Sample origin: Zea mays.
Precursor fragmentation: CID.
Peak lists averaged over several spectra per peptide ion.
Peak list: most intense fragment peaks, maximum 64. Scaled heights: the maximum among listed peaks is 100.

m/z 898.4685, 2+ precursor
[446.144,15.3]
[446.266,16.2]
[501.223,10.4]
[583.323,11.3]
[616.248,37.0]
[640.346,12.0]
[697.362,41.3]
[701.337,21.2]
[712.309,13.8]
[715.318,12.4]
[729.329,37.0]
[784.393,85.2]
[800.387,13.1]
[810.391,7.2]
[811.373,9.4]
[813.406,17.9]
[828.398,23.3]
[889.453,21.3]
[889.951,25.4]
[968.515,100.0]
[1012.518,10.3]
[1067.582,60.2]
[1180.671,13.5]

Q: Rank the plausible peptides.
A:
  GLSDQDIVALSGGHTLGR, confident

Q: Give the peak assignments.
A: 968.515 (y10); 784.393 (y8); 1067.582 (y11); 697.362 (y7); 616.248 (b6); 729.329 (b7); 889.951 (precursor-NH3^2); 828.398 (b8); 889.453 (precursor-H2O^2); 701.337 (a7); 813.406 (y16^2); 446.266 (y4); 446.144 (internal-SDQD); 712.309 (b7-NH3); 1180.671 (y12); 640.346 (y6); 583.323 (y5); 501.223 (b5); 1012.518 (b10); 811.373 (b8-NH3); 810.391 (b8-H2O)

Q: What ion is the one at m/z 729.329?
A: m/z 729.329: b7, the first 7 residues (GLSDQDI), charge 1+.